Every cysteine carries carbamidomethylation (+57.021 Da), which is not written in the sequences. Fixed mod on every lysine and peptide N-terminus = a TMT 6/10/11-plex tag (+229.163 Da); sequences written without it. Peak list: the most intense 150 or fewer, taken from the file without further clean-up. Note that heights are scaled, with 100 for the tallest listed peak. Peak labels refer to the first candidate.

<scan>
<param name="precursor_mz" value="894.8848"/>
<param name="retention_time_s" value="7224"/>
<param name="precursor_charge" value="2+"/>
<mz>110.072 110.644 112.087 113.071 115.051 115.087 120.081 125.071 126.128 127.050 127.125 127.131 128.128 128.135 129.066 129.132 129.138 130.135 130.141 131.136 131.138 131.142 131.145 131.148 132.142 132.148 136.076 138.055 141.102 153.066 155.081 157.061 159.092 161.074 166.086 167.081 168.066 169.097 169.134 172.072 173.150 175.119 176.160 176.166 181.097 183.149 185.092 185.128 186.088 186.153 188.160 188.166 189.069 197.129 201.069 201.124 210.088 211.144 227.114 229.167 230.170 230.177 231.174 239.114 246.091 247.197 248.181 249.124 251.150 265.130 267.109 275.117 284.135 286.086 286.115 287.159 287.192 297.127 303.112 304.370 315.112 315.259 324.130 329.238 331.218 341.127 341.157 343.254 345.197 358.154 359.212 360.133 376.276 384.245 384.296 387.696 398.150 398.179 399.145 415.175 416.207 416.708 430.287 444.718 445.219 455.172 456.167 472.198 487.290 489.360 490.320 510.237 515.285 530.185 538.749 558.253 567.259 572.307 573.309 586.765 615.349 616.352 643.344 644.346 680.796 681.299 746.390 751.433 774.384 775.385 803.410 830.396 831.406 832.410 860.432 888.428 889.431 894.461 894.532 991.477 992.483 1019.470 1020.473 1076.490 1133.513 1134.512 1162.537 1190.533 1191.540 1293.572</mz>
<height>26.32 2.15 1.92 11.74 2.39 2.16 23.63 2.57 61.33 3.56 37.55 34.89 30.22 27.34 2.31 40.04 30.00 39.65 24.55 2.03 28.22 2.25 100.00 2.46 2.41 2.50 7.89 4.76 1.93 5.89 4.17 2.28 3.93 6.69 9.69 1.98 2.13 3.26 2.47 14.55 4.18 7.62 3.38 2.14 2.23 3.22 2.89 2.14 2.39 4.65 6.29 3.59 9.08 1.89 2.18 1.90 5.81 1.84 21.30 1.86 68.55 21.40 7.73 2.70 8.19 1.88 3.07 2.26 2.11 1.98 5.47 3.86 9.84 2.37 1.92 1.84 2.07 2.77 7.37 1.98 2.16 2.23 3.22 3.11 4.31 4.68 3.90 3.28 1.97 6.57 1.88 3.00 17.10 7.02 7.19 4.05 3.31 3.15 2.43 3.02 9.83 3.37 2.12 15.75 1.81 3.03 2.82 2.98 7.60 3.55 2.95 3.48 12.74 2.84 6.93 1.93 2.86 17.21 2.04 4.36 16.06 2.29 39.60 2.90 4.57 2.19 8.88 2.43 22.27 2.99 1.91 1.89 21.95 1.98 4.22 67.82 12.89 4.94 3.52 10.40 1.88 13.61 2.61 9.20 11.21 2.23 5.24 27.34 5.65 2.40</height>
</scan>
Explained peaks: y1+ (166.086) | y2+ (297.127) | b2+ (384.245) | b3+ (515.285) | b4+ (572.307) | b5+ (643.344) | b6+ (774.384) | b7+ (831.406) | b8+ (888.428) | b9+ (1019.470) | b10+ (1076.490) | b11+ (1133.513) | b12+ (1190.533) | a3+ (487.290) | a5+ (615.349) | a6+ (746.390) | a7+ (803.410) | a8+ (860.432) | a9+ (991.477) | a12+ (1162.537) | internal GGG (172.072) | internal GMG (246.091) | internal GGMG (303.112) | immonium F (120.081) | whole tag (230.170) | reporter (126.128) | reporter (127.125) | reporter (127.131) | reporter (128.128) | reporter (128.135) | reporter (129.132) | reporter (129.138) | reporter (130.135) | reporter (130.141) | reporter (131.136) | reporter (131.138) | reporter (131.142) | reporter (131.145) | reporter (131.148) | reporter 13C (132.148) | whole tag 13C (231.174) | b4+ 13C (573.309) | a5+ 13C (616.352) | b5+ 13C (644.346) | b6+ 13C (775.385) | b7+ 13C (832.410) | b8+ 13C (889.431) | a9+ 13C (992.483) | b9+ 13C (1020.473) | b11+ 13C (1134.512) | b12+ 13C (1191.540)
Assignment: PGMGAMGGMGGGMGGGMF
Assignment confidence: 0.99
Mods: only the fixed ones | Formula: C70[13C]4H118N19[15N]O21S5 | Precursor mass error: +3.5 ppm | Cleavages seen: 13 of 17 | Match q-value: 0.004 | Protein's organism: Homo sapiens | Observed mass: 1787.755 Da | Order not shown by the fragments: P1-G2, M13-G16

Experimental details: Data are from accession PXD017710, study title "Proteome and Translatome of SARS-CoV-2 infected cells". The sample originates from Homo sapiens. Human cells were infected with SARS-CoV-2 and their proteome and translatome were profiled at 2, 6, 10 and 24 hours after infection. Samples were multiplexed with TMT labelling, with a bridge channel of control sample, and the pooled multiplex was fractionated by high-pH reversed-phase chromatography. The proteins were cleaved with trypsin. The spectra come from Q Exactive HF, and fragmentation was by HCD.